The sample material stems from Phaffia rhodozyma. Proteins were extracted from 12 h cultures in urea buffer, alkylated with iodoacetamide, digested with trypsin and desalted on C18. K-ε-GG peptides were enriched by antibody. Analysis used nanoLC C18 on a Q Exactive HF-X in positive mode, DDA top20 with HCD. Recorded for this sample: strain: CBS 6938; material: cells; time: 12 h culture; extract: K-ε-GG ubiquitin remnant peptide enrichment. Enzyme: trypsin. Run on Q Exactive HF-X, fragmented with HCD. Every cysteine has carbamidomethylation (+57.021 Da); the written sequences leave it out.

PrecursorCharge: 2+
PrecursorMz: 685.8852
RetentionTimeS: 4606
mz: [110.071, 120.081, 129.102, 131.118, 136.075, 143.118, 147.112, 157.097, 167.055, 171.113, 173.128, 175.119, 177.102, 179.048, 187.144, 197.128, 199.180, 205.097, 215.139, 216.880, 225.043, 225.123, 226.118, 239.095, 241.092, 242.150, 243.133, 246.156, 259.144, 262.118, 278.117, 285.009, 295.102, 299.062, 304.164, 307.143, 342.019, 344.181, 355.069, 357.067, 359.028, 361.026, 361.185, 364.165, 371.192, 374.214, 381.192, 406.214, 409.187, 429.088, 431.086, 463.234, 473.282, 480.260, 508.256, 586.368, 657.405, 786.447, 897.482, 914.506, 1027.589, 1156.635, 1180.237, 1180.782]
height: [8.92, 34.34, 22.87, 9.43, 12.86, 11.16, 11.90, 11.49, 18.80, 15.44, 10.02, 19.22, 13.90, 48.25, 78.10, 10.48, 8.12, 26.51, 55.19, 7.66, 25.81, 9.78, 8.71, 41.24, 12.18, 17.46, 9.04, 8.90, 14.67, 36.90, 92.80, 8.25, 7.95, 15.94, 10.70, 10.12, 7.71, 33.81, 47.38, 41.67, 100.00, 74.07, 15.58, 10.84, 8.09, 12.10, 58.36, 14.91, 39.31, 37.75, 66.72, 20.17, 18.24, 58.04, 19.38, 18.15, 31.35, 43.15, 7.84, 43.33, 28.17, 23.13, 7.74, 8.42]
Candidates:
1) TLELQEAIVQAR, 0.99
Modified residues: none
Molecular formula: C59H103N17O20
Theoretical neutral mass: 1369.7565 Da
Matched intensity: 26%
Bonds covered: 10 of 11
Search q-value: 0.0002
Protein: lipoyl(octanoyl) transferase (A0A0F7SIZ2)
Protein's organism: Phaffia rhodozyma
Measured neutral mass: 1369.756 Da
Residues whose order the peaks leave open: T1-L2
Ion assignments:
  175.119 y(1)
  187.144 a(2)
  197.128 b(2)-18
  215.139 b(2)
  246.156 y(2)
  344.181 b(3)
  371.192 internal-ELQ
  374.214 y(3)
  473.282 y(4)
  586.368 y(5)
  657.405 y(6)
  786.447 y(7)
  897.482 y(8)-17
  914.506 y(8)
  1027.589 y(9)
  1156.635 y(10)